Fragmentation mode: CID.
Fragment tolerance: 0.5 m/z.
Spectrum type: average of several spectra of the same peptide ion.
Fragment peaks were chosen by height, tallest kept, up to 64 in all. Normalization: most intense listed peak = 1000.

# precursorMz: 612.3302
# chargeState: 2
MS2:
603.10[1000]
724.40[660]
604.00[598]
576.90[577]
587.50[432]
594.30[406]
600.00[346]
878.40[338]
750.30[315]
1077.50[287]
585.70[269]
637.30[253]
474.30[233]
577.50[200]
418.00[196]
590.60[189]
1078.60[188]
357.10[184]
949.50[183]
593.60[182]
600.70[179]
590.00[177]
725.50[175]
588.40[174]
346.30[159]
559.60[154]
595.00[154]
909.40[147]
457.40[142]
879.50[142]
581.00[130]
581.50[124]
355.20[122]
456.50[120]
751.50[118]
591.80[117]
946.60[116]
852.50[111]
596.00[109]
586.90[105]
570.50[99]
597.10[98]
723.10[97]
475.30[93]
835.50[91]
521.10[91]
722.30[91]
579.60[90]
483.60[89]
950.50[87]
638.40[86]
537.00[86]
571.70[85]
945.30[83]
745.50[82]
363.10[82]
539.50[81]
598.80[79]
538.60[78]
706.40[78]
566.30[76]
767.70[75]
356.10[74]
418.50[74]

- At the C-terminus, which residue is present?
  K (lysine).

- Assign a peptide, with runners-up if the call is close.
  - Q[Gln->pyro-Glu]FLQHLQAQK (confidence 0.99)

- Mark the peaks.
  346.30	y3
355.20	b3-NH3
474.30	y4
475.30	y4 iso1
587.50	y5
588.40	y5 iso1
603.10	precursor-H2O^2
637.30	b5
638.40	b5 iso1
706.40	y6-H2O
724.40	y6
725.50	y6 iso1
750.30	b6
852.50	y7
878.40	b7
879.50	b7 iso1
949.50	b8
950.50	b8 iso1
1077.50	b9
1078.60	b9 iso1

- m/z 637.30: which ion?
  The peak at m/z 637.30 is the ion b5, which here means the first 5 residues (QFLQH), charge 1+.

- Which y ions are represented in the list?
  y3, y4, y5, y6 and y7.